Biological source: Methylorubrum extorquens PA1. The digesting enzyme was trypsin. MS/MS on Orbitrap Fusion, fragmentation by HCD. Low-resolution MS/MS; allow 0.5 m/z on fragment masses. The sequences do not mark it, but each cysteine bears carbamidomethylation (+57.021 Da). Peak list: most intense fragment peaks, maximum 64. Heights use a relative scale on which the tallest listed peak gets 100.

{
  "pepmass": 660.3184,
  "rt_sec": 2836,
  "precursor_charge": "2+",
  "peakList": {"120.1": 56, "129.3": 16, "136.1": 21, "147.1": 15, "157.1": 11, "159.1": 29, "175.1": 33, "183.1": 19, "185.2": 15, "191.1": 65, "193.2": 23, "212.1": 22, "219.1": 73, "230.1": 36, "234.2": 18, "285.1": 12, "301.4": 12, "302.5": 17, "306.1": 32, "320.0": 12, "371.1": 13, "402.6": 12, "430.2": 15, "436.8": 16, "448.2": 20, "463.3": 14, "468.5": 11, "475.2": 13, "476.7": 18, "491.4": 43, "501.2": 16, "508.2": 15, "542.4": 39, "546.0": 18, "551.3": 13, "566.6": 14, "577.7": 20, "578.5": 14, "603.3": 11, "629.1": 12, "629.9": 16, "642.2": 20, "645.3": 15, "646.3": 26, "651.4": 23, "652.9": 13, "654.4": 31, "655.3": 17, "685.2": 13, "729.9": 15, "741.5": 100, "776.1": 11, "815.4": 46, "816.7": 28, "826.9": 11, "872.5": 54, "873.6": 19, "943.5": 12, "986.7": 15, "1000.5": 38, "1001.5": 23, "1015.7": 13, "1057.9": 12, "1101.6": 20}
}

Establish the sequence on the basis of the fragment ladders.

The neutral mass of the precursor (m/z 660.3184, 2+) is 1318.622 Da.

Here is the y series, read from the C-terminus and starting from water plus a proton (19.018):
y1 147.1: +128.1 = K/Q
y2 234.2: +87.1 = S
y 491.4: +257.2 = a gap consistent with A + W, or C(+57.02) + P, or E + K/Q, or R + T
y 654.4: +163.0 = Y
y 741.5: +87.1 = S
y 872.5: +131.0 = M
y 943.5: +71.0 = A
y 1000.5: +57.0 = G
y 1101.6: +101.1 = T
From the last y ion to the intact peptide (MH+): 218.0 = a gap consistent with A + F, or A + M(+15.99), or M + S

b series from the N-terminal end, starting value H+ (1.007):
b2 219.1: +218.1 = a gap consistent with A + F, or A + M(+15.99), or M + S
b 448.2: +229.1 = a gap consistent with D + N, or K/Q + T

Combined: <218.1>TGAMSY<257.2>S(K/Q). These steps give only the mass of each gap.

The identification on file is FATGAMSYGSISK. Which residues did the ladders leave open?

FA weighs 218.106, for the gap of 218.1.
GSI weighs 257.138, for the gap of 257.2.
Calculated mass 1318.623 Da; observed 1318.622 Da.

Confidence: 99%
Fragment annotation: y7 at 741.5 | b2 at 219.1 | a2 at 191.1 | y8 at 872.5 | y5 at 491.4 | y10 at 1000.5 | y6 at 654.4 | precursor-H2O(2+) at 651.4 | y10+i at 1001.5 | imm. Y at 136.1 | b5 at 448.2 | y11 at 1101.6 | y8+i at 873.6 | y2 at 234.2 | y6+i at 655.3 | y1-H2O at 129.3 | y8(2+) at 436.8 | b5-H2O at 430.2 | y1 at 147.1 | y11(2+) or a6 at 551.3 | y9 at 943.5